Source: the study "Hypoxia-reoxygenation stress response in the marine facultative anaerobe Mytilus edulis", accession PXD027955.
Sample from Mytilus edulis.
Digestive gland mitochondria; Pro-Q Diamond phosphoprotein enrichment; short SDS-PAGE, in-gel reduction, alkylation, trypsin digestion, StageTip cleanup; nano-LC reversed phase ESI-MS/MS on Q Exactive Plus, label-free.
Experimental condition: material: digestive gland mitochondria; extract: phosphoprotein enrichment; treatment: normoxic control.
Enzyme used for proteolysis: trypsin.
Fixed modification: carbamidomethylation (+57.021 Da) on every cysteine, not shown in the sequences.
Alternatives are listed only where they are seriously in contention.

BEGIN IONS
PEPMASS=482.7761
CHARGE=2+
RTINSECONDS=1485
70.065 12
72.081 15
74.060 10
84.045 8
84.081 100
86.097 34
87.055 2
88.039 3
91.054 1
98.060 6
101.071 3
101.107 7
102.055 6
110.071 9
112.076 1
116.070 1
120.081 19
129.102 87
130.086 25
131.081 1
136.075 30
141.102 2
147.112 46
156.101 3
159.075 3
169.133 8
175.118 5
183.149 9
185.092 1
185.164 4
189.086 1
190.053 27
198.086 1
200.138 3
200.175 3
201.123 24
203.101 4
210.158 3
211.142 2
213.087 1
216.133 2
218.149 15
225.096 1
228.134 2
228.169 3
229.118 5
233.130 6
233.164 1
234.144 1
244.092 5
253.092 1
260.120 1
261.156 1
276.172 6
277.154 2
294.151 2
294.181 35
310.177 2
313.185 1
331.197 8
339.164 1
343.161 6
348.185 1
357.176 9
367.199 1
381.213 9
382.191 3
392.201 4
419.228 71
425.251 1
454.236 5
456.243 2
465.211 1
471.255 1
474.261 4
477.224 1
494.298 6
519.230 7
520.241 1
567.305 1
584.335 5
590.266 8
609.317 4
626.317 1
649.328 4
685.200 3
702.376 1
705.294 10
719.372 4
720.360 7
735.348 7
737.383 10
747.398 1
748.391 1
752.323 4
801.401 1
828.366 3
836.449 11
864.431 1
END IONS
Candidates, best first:
1) KVQDLYAK	almost certain, 99%
Mass error: -1.3 ppm; Backbone bonds with an ion: 7 of 7; Source protein: Long-chain-fatty-acid--CoA ligase (MEDL_50360, A0A8S3U202); Protein's organism: Mytilus edulis; Order not shown by the fragments: none
Peak assignments: 72.081 -> imm V, 84.045 -> imm Q-NH3, 84.081 -> imm K-NH3, 86.097 -> imm L/I, 88.039 -> imm D, 101.071 -> imm Q, 101.107 -> a1, 129.102 -> y1-H2O, 130.086 -> y1-NH3, 136.075 -> imm Y, 147.112 -> y1, 200.138 -> y2-H2O, 200.175 -> a2, 201.123 -> y2-NH3, 210.158 -> b2-H2O, 211.142 -> b2-NH3, 218.149 -> y2, 228.169 -> b2, 343.161 -> VQD internal, 357.176 -> QDL internal, 381.213 -> y3, 454.236 -> b4-NH3, 456.243 -> VQDL internal, 471.255 -> b4, 474.261 -> precursor-NH3++, 494.298 -> y4, 520.241 -> QDLY internal, 567.305 -> b5-NH3, 584.335 -> b5, 609.317 -> y5, 719.372 -> y6-H2O, 720.360 -> y6-NH3, 737.383 -> y6, 747.398 -> b6, 801.401 -> b7-NH3, 836.449 -> y7